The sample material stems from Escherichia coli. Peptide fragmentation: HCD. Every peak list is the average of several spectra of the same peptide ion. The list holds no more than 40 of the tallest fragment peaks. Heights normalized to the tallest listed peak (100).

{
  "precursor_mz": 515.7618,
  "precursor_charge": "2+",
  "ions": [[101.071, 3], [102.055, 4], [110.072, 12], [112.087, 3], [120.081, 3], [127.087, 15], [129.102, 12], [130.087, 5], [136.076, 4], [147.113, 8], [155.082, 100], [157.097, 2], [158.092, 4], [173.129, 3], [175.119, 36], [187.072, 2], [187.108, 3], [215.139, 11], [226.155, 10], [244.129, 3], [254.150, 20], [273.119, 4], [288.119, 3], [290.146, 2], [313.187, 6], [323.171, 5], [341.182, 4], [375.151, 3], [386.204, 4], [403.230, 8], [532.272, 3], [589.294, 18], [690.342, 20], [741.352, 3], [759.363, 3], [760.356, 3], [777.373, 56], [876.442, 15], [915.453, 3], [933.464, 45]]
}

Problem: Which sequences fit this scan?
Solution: PGVSTGELDR [99%]

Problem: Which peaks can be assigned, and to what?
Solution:
m/z 155.082: b2
m/z 777.373: y7
m/z 933.464: y9
m/z 175.119: y1
m/z 254.150: b3
m/z 690.342: y6
m/z 589.294: y5
m/z 876.442: y8
m/z 127.087: a2
m/z 129.102: GV-28 internal
m/z 226.155: a3
m/z 403.230: y3
m/z 313.187: a4
m/z 323.171: b4-18
m/z 341.182: b4
m/z 386.204: y3-17
m/z 102.055: immonium E
m/z 158.092: y1-17
m/z 273.119: y2-17
m/z 759.363: y7-18
m/z 915.453: y9-18
m/z 760.356: y7-18+i
m/z 375.151: STGE internal
m/z 187.108: VS internal
m/z 112.087: immonium R-17
m/z 244.129: GVS internal
m/z 532.272: y4
m/z 288.119: TGE internal
m/z 187.072: GE internal
m/z 290.146: y2
m/z 157.097: GV internal

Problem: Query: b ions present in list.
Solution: b2, b3 and b4.

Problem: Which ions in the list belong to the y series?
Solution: y1, y2, y3, y4, y5, y6, y7, y8 and y9.

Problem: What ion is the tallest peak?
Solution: m/z: 155.082 | Ion: b2 | Description: the first 2 residues (PG), charge 1+

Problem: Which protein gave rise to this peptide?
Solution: Methionine aminopeptidase (map, P0AE18), residues 34 to 43.